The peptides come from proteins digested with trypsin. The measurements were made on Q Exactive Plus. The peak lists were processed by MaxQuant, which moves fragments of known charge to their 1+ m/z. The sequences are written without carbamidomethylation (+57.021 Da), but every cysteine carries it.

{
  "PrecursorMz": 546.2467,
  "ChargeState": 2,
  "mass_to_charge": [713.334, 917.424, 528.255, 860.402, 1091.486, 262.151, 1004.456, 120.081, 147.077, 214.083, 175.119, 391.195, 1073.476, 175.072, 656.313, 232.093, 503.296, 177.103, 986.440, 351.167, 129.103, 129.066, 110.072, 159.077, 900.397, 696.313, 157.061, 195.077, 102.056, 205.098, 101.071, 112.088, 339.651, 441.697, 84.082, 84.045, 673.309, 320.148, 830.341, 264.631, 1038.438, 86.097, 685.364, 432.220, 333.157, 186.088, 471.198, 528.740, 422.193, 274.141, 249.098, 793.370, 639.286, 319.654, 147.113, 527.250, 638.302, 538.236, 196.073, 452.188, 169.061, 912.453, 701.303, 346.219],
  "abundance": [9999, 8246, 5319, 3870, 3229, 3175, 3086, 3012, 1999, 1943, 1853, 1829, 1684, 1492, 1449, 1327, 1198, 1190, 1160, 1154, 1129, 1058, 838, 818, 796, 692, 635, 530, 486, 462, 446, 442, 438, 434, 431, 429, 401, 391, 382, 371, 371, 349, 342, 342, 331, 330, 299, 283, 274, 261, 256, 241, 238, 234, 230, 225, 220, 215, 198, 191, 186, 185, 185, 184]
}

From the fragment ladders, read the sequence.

For precursor m/z 546.2467 and charge 2+: neutral mass 1090.479 Da.

y ladder from the C-terminus, baseline water + proton = 19.018:
y1 175.119: +156.101 = R
y2 262.151: +87.032 = S
y3 391.195: +129.044 = E
y4 528.255: +137.060 = H
y5 656.313: +128.058 = Q
y6 713.334: +57.021 = G
y7 860.402: +147.068 = F
y8 917.424: +57.022 = G
y9 1004.456: +87.032 = S
Gap between the last y ion and the whole peptide (MH+): 87.03 = S

b-ion ladder, read starting at the N-terminus, from a single proton (1.007):
b2 175.072: +174.065 = maybe S + S
b3 232.093: +57.021 = G
b? 701.303: +469.210 = a stretch that the mass alone does not identify
b? 830.341: +129.038 = E
Subtracting water and the last b ion from MH+: 243.13 = a gap, perhaps D + K, or R + S

The matching sequence is SSGFGQHESR, which has a calculated mass of 1090.479 Da.

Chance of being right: 0.99
Identified fragments: [(84.045, "imm. E-H2O"), (101.071, "imm. Q"), (102.056, "imm. E"), (110.072, "imm. H"), (112.088, "imm. R-NH3"), (120.081, "imm. F"), (147.077, "a(2)"), (157.061, "b(2)-H2O"), (175.072, "b(2)"), (175.119, "y(1)"), (177.103, "int GF-CO"), (186.088, "int GQ"), (205.098, "int GF"), (214.083, "b(3)-H2O"), (232.093, "b(3)"), (262.151, "y(2)"), (319.654, "y(5)-H2O²⁺"), (320.148, "y(5)-NH3²⁺"), (333.157, "int FGQ"), (391.195, "y(3)"), (422.193, "y(7)-NH3²⁺"), (452.188, "int GQHE"), (528.255, "y(4)"), (638.302, "y(5)-H2O"), (639.286, "y(5)-NH3"), (656.313, "y(5)"), (673.309, "a(7)"), (696.313, "y(6)-NH3"), (701.303, "b(7)"), (713.334, "y(6)"), (830.341, "b(8)"), (860.402, "y(7)"), (900.397, "y(8)-NH3"), (917.424, "y(8)"), (986.440, "y(9)-H2O"), (1004.456, "y(9)"), (1091.486, "prec")]